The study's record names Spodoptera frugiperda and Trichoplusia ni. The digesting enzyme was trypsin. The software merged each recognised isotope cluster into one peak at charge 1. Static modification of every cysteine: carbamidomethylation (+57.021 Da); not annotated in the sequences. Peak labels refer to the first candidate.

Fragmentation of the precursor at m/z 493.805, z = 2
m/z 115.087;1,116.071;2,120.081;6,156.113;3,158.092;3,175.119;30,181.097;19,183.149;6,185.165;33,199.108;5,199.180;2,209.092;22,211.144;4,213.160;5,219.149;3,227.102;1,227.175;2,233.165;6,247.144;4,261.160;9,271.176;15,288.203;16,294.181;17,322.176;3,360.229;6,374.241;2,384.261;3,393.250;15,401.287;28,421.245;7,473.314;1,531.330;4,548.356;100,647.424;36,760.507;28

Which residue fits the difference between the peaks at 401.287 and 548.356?
For a gap of 147.069, the match is phenylalanine (F), with residue mass 147.068.

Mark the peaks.
* 120.081 = imm. F
* 158.092 = y1-NH3
* 175.119 = y1
* 183.149 = int(PL-CO)
* 185.165 = int(LV-CO)
* 199.108 = a2
* 199.180 = int(II-CO)
* 209.092 = b2-H2O
* 211.144 = int(PL)
* 213.160 = int(LV)
* 219.149 = int(VF-CO)
* 227.102 = b2
* 227.175 = int(II)
* 233.165 = int(FI-CO)
* 247.144 = int(VF)
* 261.160 = int(FI)
* 271.176 = y2-NH3
* 288.203 = y2
* 322.176 = b3-H2O
* 360.229 = int(LVF)
* 374.241 = int(FII)
* 384.261 = y3-NH3
* 401.287 = y3
* 421.245 = b4-H2O
* 473.314 = int(LVFI)
* 531.330 = y4-NH3
* 548.356 = y4
* 647.424 = y5
* 760.507 = y6

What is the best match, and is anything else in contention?
EPLVFIIR
Reliability: almost certain

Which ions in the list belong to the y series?
y1, y2, y3, y4, y5 and y6.